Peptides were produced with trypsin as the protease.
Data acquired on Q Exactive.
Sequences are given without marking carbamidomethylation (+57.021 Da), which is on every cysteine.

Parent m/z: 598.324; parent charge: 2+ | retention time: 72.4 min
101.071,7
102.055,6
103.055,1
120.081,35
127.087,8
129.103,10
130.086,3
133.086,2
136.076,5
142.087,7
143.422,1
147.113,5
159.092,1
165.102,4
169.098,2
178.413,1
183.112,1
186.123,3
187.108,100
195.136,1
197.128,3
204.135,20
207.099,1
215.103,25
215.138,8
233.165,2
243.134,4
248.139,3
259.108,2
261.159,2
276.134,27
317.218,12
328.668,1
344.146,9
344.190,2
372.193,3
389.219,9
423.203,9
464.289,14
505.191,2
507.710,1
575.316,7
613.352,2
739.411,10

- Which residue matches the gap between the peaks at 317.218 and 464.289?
  The residue matching the gap of 147.071 is phenylalanine (F), residue mass 147.068.

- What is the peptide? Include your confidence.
  DVELFQFIGK (prob. 99%)

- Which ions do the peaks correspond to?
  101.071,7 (immonium Q)
102.055,6 (immonium E)
103.055,1 (unassigned)
120.081,35 (immonium F)
127.087,8 (unassigned)
129.103,10 (y1-H2O+)
130.086,3 (y1-NH3+)
133.086,2 (unassigned)
136.076,5 (unassigned)
142.087,7 (unassigned)
143.422,1 (unassigned)
147.113,5 (y1+)
159.092,1 (unassigned)
165.102,4 (unassigned)
169.098,2 (unassigned)
178.413,1 (unassigned)
183.112,1 (unassigned)
186.123,3 (y2-H2O+)
187.108,100 (a2+)
195.136,1 (unassigned)
197.128,3 (unassigned)
204.135,20 (y2+)
207.099,1 (unassigned)
215.103,25 (b2+)
215.138,8 (EL-CO internal)
233.165,2 (LF-CO internal)
243.134,4 (EL internal)
248.139,3 (FQ-CO internal)
259.108,2 (unassigned)
261.159,2 (LF internal)
276.134,27 (FQ internal)
317.218,12 (y3+)
328.668,1 (unassigned)
344.146,9 (b3+)
344.190,2 (unassigned)
372.193,3 (unassigned)
389.219,9 (LFQ internal)
423.203,9 (FQF internal)
464.289,14 (y4+)
505.191,2 (unassigned)
507.710,1 (unassigned)
575.316,7 (y5-NH3+)
613.352,2 (unassigned)
739.411,10 (y6+)

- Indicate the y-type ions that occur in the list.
  y1, y2, y3, y4 and y6.

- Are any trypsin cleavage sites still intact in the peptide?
  The peptide contains none.

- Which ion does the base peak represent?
  m/z 187.108 = a2+; the first 2 residues (DV), charge 1+, minus CO.

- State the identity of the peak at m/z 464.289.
  The ion observed at m/z 464.289 is y4+. It represents the last 4 residues (FIGK), charge 1+.